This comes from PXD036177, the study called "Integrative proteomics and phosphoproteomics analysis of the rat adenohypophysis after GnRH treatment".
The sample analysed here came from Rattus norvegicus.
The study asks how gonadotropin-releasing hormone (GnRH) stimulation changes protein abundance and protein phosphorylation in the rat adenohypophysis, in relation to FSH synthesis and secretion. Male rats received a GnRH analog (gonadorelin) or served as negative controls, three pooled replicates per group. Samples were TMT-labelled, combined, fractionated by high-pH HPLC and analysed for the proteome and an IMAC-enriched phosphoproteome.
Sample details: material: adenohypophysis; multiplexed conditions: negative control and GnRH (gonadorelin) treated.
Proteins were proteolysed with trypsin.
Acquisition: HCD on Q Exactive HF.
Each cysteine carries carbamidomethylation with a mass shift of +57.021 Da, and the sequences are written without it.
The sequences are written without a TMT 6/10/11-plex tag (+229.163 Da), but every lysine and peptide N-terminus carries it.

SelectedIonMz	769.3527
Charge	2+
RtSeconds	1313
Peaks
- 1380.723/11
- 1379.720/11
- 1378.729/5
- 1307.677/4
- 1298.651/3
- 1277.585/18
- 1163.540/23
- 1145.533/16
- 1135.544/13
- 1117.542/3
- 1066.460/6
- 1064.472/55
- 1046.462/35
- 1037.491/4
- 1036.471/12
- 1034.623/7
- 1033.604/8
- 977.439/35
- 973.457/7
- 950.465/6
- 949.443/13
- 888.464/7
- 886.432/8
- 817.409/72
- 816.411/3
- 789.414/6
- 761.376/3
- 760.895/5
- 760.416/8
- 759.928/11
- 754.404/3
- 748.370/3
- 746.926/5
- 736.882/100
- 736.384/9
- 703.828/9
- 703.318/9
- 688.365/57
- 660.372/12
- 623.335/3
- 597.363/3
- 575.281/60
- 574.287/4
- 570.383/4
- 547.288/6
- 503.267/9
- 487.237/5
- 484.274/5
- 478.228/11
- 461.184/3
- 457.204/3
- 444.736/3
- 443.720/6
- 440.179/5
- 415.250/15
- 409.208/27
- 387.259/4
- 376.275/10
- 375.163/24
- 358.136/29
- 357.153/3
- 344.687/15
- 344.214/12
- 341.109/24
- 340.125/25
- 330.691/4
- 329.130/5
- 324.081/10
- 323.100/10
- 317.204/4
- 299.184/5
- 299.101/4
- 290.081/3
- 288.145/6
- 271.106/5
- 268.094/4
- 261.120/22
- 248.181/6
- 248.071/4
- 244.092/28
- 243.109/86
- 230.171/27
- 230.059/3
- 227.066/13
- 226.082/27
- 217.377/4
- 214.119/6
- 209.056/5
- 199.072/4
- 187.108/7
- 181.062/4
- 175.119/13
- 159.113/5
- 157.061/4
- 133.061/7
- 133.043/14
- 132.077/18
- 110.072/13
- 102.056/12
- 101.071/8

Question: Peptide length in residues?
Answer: 11 residues.

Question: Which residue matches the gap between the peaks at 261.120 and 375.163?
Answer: The observed gap, 114.043, agrees with the residue mass of asparagine (N), 114.043.

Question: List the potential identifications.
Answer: NACIECSVNQN, probability 99%

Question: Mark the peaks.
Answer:
101.071,immonium Q
102.056,immonium E
133.043,immonium C(cam)
133.061,y1
230.171,tag ion
243.109,y2-H2O
244.092,y2-NH3
261.120,y2
344.214,b1
357.153,y3-H2O
358.136,y3-NH3
375.163,y3
387.259,a2
415.250,b2
457.204,y4-NH3
461.184,internal CSVN
547.288,a3
575.281,b3
660.372,a4
688.365,b4
789.414,a5
817.409,b5
949.443,a6
977.439,b6
1036.471,a7
1046.462,b7-H2O
1064.472,b7
1135.544,a8
1145.533,b8-H2O
1163.540,b8
1277.585,b9

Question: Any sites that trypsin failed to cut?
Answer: Missed cleavages: none.